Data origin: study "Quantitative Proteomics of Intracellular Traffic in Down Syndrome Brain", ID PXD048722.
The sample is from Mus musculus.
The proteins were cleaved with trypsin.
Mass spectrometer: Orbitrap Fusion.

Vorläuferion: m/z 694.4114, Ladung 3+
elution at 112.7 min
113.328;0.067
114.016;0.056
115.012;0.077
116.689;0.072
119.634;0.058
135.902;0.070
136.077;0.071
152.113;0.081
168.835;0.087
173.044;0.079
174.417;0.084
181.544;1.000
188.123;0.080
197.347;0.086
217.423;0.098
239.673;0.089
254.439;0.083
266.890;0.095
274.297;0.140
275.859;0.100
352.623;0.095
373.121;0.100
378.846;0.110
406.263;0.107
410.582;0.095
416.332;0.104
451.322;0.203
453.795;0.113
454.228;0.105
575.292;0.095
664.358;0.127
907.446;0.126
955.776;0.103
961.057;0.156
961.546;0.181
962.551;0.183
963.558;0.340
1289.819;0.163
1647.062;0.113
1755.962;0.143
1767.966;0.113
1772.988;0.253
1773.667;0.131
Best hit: [TMTpro]-TSGNQDEILVIRK[TMTpro] - good, 90%
PTMs: a TMTpro tag on the N-terminus and a TMTpro tag on K13 | Elemental formula: C78[13C]14H159N21[15N]4O28 | Calculated mass: 2080.2137 Da | Intensity explained: 12% | Bond coverage: 5 of 12 | From protein: Dynamin-1 (Dnm1, P39053) | Residues: 511-523 | Organism: Mus musculus
Marked peaks:
- 406.263: b1
- 451.322: y1
- 664.358: b4
- 907.446: b6
- 1289.819: y8